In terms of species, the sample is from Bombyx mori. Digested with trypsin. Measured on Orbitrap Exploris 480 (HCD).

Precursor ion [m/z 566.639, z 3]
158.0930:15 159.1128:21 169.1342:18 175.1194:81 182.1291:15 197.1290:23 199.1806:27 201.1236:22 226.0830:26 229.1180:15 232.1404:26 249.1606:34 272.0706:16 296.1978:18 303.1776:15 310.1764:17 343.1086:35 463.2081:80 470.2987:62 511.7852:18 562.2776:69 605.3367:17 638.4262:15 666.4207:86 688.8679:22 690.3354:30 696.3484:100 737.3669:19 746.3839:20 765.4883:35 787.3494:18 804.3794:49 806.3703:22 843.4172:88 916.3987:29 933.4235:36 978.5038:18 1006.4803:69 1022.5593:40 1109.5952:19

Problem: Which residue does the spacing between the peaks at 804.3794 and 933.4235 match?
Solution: The gap is 129.0441, which matches glutamate (E), residue mass 129.0426.

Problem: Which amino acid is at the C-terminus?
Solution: Arginine, R.

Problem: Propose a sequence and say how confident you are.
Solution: KIEVPVVENQVC[Carbamidomethyl]QR
Reliability: 0.99

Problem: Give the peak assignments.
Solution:
mz,ion
158.0930,y1-NH3+
169.1342,internal VP-CO
175.1194,y1+
197.1290,internal VP
201.1236,internal EV-CO
229.1180,internal EV
296.1978,internal VPV
303.1776,y2+
463.2081,y3+
470.2987,b4+
562.2776,y4+
638.4262,a6+
666.4207,b6+
690.3354,y5+
765.4883,b7+
787.3494,y6-NH3+
804.3794,y6+
916.3987,y7-NH3+
933.4235,y7+

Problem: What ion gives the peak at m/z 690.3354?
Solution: What appears at m/z 690.3354 is y5+, namely the last 5 residues (QVCQR), charge 1+.

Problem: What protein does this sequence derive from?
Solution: Phenoloxidase-activating factor 2 (A0A8R2M6P2), residues 319 to 332.

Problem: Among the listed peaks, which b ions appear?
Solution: b4, b6 and b7.